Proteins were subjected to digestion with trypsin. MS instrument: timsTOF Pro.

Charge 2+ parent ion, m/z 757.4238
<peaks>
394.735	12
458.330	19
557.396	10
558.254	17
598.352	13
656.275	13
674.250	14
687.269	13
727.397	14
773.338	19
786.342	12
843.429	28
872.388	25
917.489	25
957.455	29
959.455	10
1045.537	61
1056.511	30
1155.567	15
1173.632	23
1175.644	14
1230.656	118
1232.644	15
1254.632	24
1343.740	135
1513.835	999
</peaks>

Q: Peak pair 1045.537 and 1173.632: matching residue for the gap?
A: It works out to 128.095, which fits lysine (K) (residue mass 128.095).

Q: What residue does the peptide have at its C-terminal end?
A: The residue is lysine (K).

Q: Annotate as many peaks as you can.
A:
458.330,y4
557.396,y5 +V
1045.537,y9
1173.632,y10 +K
1230.656,y11 +G
1343.740,y12 +I
598.352,b6
727.397,b7 +E
957.455,b9 +DD
1056.511,b10 +V
1155.567,b11 +V
1513.835,parent

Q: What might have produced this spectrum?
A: GLIGKEEDDVVVIK
Match confidence: 99%
Alternative assignments: none found

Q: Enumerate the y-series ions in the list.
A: y4, y5, y9, y10, y11 and y12.